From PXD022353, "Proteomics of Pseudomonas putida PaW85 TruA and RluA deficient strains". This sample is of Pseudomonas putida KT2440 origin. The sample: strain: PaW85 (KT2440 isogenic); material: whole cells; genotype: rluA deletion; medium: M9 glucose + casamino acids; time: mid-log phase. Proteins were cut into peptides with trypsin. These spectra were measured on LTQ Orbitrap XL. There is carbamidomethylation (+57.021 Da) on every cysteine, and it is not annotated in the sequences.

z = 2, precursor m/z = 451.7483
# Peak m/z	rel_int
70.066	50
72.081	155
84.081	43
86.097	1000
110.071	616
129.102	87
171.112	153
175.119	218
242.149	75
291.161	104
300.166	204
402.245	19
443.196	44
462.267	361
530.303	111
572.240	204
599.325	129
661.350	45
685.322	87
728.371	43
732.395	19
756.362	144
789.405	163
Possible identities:
1. LGAMQVQR - 0.99
Modifications: none
Molecular formula: C37H67N13O11S
Bonds covered: 6 of 7
From protein: Membrane protein (PP_0707, Q88PZ1)
Position in protein: 80-87
Neutral mass: 901.482 Da
Ions assigned: {"175.12": "y1", "402.25": "y3", "530.30": "y4", "661.35": "y5", "789.41": "y7", "171.11": "b2", "242.15": "b3", "728.37": "b7", "72.08": "immonium V", "86.10": "immonium L/I"}